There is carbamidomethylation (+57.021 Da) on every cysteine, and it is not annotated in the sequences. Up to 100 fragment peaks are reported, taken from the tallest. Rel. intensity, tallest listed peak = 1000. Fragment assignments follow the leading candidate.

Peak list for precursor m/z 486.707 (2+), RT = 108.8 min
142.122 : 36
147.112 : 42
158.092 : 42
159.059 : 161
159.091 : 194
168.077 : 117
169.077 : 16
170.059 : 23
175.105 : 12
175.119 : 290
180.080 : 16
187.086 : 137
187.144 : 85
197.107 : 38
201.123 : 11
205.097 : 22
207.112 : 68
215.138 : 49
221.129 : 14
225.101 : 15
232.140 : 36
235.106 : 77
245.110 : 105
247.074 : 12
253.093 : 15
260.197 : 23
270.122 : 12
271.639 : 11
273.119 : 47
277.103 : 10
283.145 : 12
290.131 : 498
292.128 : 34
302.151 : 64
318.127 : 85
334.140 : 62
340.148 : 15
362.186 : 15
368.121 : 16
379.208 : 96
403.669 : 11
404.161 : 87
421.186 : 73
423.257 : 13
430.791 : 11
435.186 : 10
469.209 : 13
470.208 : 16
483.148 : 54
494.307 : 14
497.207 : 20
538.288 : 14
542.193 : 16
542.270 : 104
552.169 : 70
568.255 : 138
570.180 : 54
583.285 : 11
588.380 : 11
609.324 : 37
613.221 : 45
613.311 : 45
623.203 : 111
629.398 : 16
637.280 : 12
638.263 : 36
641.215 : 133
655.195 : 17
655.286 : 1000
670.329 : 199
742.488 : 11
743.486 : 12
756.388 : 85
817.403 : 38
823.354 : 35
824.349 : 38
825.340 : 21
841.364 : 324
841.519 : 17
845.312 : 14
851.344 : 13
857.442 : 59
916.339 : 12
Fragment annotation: 175.119: y1 +R | 421.186: y3 +MD | 568.255: y4 +F | 655.286: y5 +S | 841.364: y6 +W | 318.127: b2 +MW | 158.092: y1-NH3 | 273.119: y2-NH3 | 404.161: y3-NH3 | 637.280: y5-H2O | 638.263: y5-NH3 | 823.354: y6-H2O | 290.131: a2 | 207.112: int(SF-CO) | 235.106: int(SF) | 247.074: int(MD) | 159.091: imm. W
Interpretation: MWSFMDR (prob. 0.99)
Mods: none
Monoisotopic mass: 971.3993 Da
Intensity explained: 53%
Cleavages seen: 5 of 6
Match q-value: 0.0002
Precursor neutral mass: 971.399 Da
Probably co-isolated: ITFADYIK/2 at m/z 485.77, with 147.112: y1 | 215.138: b2 | 260.197: y2 | 423.257: y3 | 538.288: y4 | 609.324: y5 | 756.388: y6 | 857.442: y7

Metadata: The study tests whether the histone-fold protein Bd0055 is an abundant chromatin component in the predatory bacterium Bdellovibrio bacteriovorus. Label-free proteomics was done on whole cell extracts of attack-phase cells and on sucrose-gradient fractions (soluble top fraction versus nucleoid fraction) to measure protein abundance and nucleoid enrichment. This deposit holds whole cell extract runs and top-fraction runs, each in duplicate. The protein sample was treated with trypsin for digestion. The data were collected using HCD fragmentation.